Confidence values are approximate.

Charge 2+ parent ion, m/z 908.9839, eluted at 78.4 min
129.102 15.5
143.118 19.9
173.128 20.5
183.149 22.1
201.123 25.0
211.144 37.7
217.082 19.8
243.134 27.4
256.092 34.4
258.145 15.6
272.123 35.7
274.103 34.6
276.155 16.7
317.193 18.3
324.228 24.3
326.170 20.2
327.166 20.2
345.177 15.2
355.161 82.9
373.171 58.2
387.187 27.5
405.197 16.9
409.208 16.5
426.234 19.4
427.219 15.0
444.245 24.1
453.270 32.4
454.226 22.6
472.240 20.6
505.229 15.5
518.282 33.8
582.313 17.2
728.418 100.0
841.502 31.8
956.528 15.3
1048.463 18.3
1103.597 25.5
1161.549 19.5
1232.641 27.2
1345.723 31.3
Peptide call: VGDTVIEFDLPLLEEK [high, 99%]
Modifications: none
Formula: C83H133N17O28
Taxon: Escherichia coli
Measured neutral mass: 1815.953 Da
Peak labels: 728.42 y_6, 355.16 b_4-H2O, 373.17 b_4, 211.14 int. LP, 272.12 b_3, 274.10 int. GDT, 256.09 int. GDT-H2O, 518.28 y_4, 453.27 int. PLLE, 841.50 y_7, 1345.72 y_11, 387.19 y_3-H2O, 243.13 int. IE, 1232.64 y_10, 1103.60 y_9, 201.12 int. TV, 324.23 int. LPL, 444.25 a_5, 454.23 b_5-H2O, 183.15 int. LP-CO, 472.24 b_5, 173.13 int. TV-CO, 326.17 int. DLP, 217.08 int. DT, 582.31 int. PLLEE, 405.20 y_3, 276.16 y_2, 258.15 y_2-H2O, 129.10 a_2, 505.23 int. IEFD, 956.53 y_8, 345.18 a_4

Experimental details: The sample analysed here came from Escherichia coli. Cleavage enzyme: trypsin. Instrument used: Q Exactive. Fragmentation used: HCD.